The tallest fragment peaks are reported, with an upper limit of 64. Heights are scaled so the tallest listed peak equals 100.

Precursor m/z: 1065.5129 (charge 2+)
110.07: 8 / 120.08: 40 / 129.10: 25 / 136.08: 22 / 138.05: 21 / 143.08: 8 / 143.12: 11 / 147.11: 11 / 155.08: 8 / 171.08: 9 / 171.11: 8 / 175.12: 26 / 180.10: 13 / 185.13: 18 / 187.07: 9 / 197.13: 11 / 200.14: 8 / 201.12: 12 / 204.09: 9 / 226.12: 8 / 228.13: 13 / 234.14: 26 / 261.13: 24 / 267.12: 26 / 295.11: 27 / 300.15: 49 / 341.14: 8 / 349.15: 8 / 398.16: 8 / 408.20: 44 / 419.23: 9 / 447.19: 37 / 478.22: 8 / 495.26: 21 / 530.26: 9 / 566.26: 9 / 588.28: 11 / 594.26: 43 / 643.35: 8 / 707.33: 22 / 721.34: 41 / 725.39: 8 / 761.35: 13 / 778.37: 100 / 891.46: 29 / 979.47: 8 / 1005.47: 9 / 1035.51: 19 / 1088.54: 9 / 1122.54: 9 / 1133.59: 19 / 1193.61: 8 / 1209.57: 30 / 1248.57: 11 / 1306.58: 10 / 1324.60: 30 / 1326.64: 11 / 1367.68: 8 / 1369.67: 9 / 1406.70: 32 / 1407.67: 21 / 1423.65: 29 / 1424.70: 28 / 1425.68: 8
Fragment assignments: [(147.11, "y1 +K"), (234.14, "y2 +S"), (495.26, "y4 +NF"), (721.34, "y6 +PE"), (778.37, "y7 +G"), (891.46, "y8 +I"), (1035.51, "y10 +GS"), (1122.54, "y11 +S"), (1209.57, "y12 +S"), (1324.60, "y13 +D"), (1423.65, "y14 +V"), (187.07, "b2 +AD"), (300.15, "b3 +I"), (447.19, "b4 +M(ox)"), (594.26, "b5 +F"), (707.33, "b6 +L"), (129.10, "y1-18"), (478.22, "y4-17"), (761.35, "y7-17"), (1306.58, "y13-18"), (530.26, "b5-64"), (643.35, "b6-64"), (566.26, "a5"), (143.12, "int(IG-28)"), (155.08, "int(GP)"), (171.11, "int(IG)"), (201.12, "int(SI)"), (261.13, "int(IM(ox))"), (267.12, "int(M(ox)F-28)"), (295.11, "int(M(ox)F)"), (341.14, "int(PEN)"), (408.20, "int(IM(ox)F)"), (120.08, "immonium F")]
Putative IDs:
1. ADIM(ox)FLVDSSGSIGPENFSK, near certain
PTMs: oxidation on M4 | Elemental formula: C93H144N22O33S | Calculated mass: 2128.9987 Da | Backbone bonds with an ion: 15 of 19 | Organism: Homo sapiens | Neutral mass: 2129.011 Da | Order not shown by the fragments: A1-D2, G11-S12, P15-E16, N17-F18

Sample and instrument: The specimen is from Homo sapiens. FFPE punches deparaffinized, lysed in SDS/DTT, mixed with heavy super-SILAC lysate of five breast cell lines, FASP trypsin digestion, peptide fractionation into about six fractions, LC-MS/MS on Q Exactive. Sample details: material: breast tumour tissue (FFPE) spiked with super-SILAC mix. Protease: trypsin. Fragment ions were generated by HCD.